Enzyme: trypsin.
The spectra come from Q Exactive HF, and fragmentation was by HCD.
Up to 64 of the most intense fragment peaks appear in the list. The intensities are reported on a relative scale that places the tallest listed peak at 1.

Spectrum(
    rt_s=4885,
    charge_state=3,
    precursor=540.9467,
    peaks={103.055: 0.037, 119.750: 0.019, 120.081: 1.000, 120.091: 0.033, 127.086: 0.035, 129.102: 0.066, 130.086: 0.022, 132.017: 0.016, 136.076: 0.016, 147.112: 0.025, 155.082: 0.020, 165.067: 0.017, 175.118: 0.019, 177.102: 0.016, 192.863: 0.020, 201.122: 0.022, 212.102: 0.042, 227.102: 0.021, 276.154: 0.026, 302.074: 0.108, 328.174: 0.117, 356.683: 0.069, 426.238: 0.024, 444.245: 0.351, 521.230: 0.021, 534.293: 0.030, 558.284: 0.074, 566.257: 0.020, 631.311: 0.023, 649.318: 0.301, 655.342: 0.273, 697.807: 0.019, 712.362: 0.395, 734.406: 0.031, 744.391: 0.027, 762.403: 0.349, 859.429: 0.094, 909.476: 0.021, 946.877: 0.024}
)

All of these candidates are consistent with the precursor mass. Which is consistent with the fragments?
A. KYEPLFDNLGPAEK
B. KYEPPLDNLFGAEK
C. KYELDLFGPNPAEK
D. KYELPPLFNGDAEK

C. Number of matched b and y ions: 3 for A, 2 for B, 13 for C and 3 for D.

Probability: 0.99
Identified fragments: {"Imm-F": 120.081, "int. GP-28": 127.086, "y1-18": 129.102, "y1-17": 130.086, "Imm-Y": 136.076, "y1": 147.112, "int. GP": 155.082, "int. PN": 212.102, "y2": 276.154, "y6^2": 328.174, "y7^2": 356.683, "y4-18": 426.238, "y4": 444.245, "b4": 534.293, "y5": 558.284, "b5-18": 631.311, "b5": 649.318, "y6": 655.342, "y7": 712.362, "a6": 734.406, "b6-18": 744.391, "b6": 762.403, "y8": 859.429, "b7": 909.476}